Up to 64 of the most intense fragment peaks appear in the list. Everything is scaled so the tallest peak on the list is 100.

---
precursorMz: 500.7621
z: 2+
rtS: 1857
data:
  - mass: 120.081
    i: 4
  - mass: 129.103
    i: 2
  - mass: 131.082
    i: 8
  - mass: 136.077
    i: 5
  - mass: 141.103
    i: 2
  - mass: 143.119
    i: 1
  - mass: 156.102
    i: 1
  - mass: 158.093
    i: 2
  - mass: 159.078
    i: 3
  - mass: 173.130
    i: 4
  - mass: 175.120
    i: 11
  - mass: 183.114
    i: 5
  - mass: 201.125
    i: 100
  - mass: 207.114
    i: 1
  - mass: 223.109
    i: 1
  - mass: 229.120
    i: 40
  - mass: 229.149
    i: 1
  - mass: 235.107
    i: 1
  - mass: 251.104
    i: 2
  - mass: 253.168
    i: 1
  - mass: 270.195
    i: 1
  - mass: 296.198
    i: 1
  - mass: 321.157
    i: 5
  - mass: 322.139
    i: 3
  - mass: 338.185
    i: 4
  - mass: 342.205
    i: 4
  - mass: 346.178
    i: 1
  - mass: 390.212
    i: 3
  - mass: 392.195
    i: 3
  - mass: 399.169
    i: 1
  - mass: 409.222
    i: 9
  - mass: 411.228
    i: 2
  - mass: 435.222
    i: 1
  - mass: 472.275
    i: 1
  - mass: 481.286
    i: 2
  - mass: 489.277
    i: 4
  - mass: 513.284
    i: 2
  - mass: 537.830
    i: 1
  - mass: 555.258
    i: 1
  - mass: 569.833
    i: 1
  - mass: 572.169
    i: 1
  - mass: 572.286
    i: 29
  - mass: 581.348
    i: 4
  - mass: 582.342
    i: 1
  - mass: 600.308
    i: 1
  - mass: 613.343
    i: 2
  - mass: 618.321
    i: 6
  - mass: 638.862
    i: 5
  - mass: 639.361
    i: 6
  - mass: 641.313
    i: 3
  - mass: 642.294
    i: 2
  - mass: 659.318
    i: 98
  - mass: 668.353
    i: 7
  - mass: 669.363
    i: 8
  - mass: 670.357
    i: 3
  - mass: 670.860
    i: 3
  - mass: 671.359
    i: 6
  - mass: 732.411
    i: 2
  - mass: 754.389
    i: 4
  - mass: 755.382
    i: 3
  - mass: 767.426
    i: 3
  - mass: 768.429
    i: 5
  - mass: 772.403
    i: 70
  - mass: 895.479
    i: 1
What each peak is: y1 175.120, y2 338.185, y3 409.222, y4 572.286, y5 659.318, y6 772.403, b2 229.120, b3 342.205, y1-NH3 158.093, y2-NH3 321.157, y3-NH3 392.195, y4-NH3 555.258, y5-H2O 641.313, y5-NH3 642.294, y6-H2O 754.389, y6-NH3 755.382, b4-H2O 411.228, a2 201.125, YA-CO internal 207.114, SY-CO internal 223.109, YA internal 235.107, SY internal 251.104, SYA internal 322.139, imm Y 136.077
Candidate peptides:
- DLLSYAYR 0.99
Mass error: +7.1 ppm | Share of listed intensity explained: 78% | Cleavages seen: 6 of 7 | Protein match: Phenylacetate--CoA ligase family protein (C3Y92_07680, A0A4P6HKR7) | Observed mass: 999.510 Da
Probably co-isolated: LRPWDVIEVSQR [z=3] - b2 270.195, y3 390.212, y4 489.277, y5 618.321, b5 668.353, b6 767.426

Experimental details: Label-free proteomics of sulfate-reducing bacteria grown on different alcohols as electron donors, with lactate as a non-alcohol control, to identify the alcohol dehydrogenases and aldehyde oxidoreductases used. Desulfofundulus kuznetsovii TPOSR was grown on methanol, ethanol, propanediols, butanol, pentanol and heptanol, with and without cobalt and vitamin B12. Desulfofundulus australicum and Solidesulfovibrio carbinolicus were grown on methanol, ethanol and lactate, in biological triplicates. Experimental condition: material: cells; genotype: wild type; treatment: electron donor: methanol; dose: 20 mM; medium: sulfate basal medium with cobalt and vitamin B12; time: mid-exponential phase. The peptides come from proteins digested with trypsin. Spectra were recorded on Orbitrap Exploris 480 using HCD fragmentation.